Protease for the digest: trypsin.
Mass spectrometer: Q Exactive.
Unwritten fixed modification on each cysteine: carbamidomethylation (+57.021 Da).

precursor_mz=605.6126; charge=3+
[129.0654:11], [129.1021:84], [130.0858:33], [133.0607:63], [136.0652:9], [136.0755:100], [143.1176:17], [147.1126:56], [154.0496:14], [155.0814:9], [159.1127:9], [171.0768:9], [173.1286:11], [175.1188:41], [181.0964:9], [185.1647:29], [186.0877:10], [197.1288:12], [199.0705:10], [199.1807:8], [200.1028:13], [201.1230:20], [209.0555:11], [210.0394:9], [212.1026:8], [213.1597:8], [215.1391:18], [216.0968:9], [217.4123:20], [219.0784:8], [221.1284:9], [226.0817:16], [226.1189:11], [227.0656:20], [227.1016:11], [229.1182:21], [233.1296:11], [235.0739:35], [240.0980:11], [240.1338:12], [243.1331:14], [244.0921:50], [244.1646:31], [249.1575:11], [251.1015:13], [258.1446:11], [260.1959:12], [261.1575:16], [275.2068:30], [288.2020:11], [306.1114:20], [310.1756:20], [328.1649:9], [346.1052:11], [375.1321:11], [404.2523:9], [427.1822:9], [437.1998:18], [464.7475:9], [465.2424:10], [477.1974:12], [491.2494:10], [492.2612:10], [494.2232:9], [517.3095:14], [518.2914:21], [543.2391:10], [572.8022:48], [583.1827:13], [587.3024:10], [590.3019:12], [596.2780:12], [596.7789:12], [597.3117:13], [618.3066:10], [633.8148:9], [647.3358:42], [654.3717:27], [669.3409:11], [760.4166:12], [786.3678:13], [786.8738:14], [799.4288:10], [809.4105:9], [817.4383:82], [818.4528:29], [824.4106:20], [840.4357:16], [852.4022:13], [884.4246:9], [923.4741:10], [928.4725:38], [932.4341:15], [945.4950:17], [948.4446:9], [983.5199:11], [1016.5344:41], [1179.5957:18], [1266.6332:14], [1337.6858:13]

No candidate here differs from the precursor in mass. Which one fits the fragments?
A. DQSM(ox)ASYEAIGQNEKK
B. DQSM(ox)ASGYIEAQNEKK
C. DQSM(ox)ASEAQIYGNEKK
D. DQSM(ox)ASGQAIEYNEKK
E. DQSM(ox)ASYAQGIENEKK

DQSM(ox)ASYAQGIENEKK, option E. b and y ions that find a matching peak: 13 for A, 12 for B, 12 for C, 13 for D and 16 for E.

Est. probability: 0.99
Peak annotations: 147.1126 -> y1 +K, 275.2068 -> y2 +K, 404.2523 -> y3 +E, 518.2914 -> y4 +N, 647.3358 -> y5 +E, 760.4166 -> y6 +I, 817.4383 -> y7 +G, 945.4950 -> y8 +Q, 1016.5344 -> y9 +A, 1179.5957 -> y10 +Y, 590.3019 -> y10++, 1266.6332 -> y11 +S, 633.8148 -> y11++, 669.3409 -> y12++ +A, 786.3678 -> y14++ +SM(ox), 244.0921 -> b2 +DQ, 129.1021 -> y1-H2O, 130.0858 -> y1-NH3, 799.4288 -> y7-H2O, 928.4725 -> y8-NH3, 226.0817 -> b2-H2O, 227.0656 -> b2-NH3, 216.0968 -> a2, 306.1114 -> int(SM(ox)A), 136.0755 -> Imm-Y, 786.8738 -> y14++ isotope